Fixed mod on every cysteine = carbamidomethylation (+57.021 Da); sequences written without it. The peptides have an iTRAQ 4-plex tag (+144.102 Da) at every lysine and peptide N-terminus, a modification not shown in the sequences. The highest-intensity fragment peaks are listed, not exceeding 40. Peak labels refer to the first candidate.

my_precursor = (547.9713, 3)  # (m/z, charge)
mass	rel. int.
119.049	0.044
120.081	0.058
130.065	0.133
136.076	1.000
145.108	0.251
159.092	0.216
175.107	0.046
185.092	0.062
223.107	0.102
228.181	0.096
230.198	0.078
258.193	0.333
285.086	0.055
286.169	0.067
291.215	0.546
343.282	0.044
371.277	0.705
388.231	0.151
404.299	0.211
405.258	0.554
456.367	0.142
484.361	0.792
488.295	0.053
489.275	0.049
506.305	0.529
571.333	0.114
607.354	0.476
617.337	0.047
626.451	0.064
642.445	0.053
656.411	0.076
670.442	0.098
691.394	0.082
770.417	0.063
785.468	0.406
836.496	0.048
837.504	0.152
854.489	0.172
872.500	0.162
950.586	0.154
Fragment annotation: 291.215 is y1 +K, 405.258 is y2 +N, 506.305 is y3 +T, 607.354 is y4 +T, 770.417 is y5 +Y, 258.193 is b1 +L, 371.277 is b2 +I, 484.361 is b3 +I, 670.442 is b4 +W, 785.468 is b5 +D, 872.500 is b6 +S, 388.231 is y2-17, 488.295 is y3-18, 489.275 is y3-17, 854.489 is b6-18, 230.198 is a1, 343.282 is a2, 456.367 is a3, 642.445 is a4, 136.076 is imm. Y, 159.092 is imm. W, 145.108 is whole tag
Candidates:
* LIIWDSYTTNK 0.99
Mods: only the fixed ones | Error: -5.9 ppm | Explained intensity: 81% | Bonds covered: 10 of 10 | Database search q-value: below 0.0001 | Observed mass: 1640.892 Da

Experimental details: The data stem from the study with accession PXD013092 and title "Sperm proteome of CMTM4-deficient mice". This sample is of Mus musculus origin. Digestion protease: trypsin. MS used: Q Exactive.